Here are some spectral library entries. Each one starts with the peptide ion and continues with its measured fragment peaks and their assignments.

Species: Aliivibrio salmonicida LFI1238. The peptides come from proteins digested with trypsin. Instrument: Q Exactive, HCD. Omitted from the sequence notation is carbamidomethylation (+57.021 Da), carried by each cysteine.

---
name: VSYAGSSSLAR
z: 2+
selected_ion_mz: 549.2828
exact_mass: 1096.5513
mz_values: [84.0450,84.0812,86.0969,92.1733,101.0713,110.0715,112.0872,120.0809,129.1023,130.0863,136.0756,143.1179,145.0608,147.1130,149.0448,159.1127,167.0554,175.1186,187.1075,202.0824,207.1126,221.0841,223.1075,225.0421,235.1071,239.0946,251.1023,273.1553,284.1610,295.1031,299.0616,332.1598,337.8836,413.8586,446.2726,540.8183,541.3101,677.3563,748.3936,911.4561]
intensity_values: [5.80,22.56,31.91,6.62,6.06,17.31,3.21,9.84,35.62,7.91,100.00,9.22,7.97,10.09,2.78,16.36,6.02,15.76,10.59,6.48,14.99,10.23,12.19,9.55,9.60,26.27,3.00,2.85,10.86,6.71,7.22,12.87,9.05,12.68,2.71,6.34,8.46,29.66,13.55,5.55]
label: [null,null,"Imm-L/I",null,null,null,"Imm-R-NH3",null,null,null,"Imm-Y",null,"int. GS",null,null,"a(2)",null,"y(1)","b(2)",null,"int. YA-CO",null,"int. SY-CO",null,"int. YA",null,"int. SY",null,null,null,null,"b(3)-H2O",null,null,"y(4)",null,null,"y(7)","y(8)","y(9)"]
How sure: 99%

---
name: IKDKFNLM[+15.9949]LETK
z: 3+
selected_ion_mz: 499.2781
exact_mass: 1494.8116
mz_values: [110.0715,120.0809,129.1022,130.0862,147.1126,166.0610,191.1177,197.1282,209.0918,209.1030,215.1387,219.1125,223.1551,226.1183,230.1497,234.1233,243.1333,244.1286,248.1601,251.1499,294.1559,359.1917,370.7134,490.2859,548.7798,573.3251,595.8227,627.8232,637.3217,638.3171,651.3613,659.8708,691.8695,709.3515,747.4371,800.4478,846.4085,864.4479,947.5194,1011.5157]
intensity_values: [18.36,20.54,100.00,11.41,13.89,4.16,8.57,7.61,2.99,2.66,9.52,3.76,6.18,8.08,4.05,2.89,2.39,5.47,20.81,8.39,4.10,3.69,3.98,5.79,2.66,3.81,2.57,5.97,4.14,3.56,2.64,7.18,7.07,2.70,4.15,2.95,3.47,3.33,3.97,4.67]
label: [null,"Imm-F","y(1)-H2O","y(1)-NH3","y(1)",null,null,null,null,null,null,null,null,null,"y(2)-H2O",null,null,null,"y(2)",null,null,"y(3)-H2O",null,"y(4)",null,"y(5)-CH4SO","y(10)-CH4SO^2","y(10)^2","y(5)",null,null,"y(11)-CH4SO^2","y(11)^2",null,null,"y(7)-CH4SO",null,"y(7)","y(8)-CH4SO","y(8)"]
How sure: 99%